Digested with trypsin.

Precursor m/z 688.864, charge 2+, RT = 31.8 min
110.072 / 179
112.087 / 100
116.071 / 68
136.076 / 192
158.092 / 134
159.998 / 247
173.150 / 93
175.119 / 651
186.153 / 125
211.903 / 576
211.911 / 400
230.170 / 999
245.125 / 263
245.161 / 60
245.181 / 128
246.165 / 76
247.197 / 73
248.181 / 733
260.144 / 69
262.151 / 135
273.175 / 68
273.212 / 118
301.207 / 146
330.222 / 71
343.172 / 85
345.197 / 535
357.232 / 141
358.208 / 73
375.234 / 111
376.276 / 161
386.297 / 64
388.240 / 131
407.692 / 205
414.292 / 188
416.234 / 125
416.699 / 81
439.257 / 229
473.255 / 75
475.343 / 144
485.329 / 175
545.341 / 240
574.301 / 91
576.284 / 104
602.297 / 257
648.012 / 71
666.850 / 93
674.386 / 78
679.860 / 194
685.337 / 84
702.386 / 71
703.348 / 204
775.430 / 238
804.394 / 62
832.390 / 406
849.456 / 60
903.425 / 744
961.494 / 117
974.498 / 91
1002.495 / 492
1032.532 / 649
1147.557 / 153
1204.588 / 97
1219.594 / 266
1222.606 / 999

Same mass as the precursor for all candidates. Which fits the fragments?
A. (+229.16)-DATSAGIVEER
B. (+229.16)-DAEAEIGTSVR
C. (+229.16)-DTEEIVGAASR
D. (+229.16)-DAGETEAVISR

The peptide is (+229.16)-DAGETEAVISR (D).

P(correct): 0.99
Interpreted peaks:
mz,ion
175.119,y(1)
262.151,y(2)
375.234,y(3)
545.341,y(5)
273.175,y(5) 2+
674.386,y(6)
775.430,y(7)
961.494,y(9)
1032.532,y(10)
345.197,b(1)
416.234,b(2)
473.255,b(3)
602.297,b(4)
703.348,b(5)
832.390,b(6)
903.425,b(7)
1002.495,b(8)
158.092,y(1)-NH3
245.125,y(2)-NH3
358.208,y(3)-NH3
685.337,b(5)-H2O
388.240,a(2)
574.301,a(4)
804.394,a(6)
974.498,a(8)
679.860,p-H2O 2+
112.087,imm. R-NH3
230.170,whole tag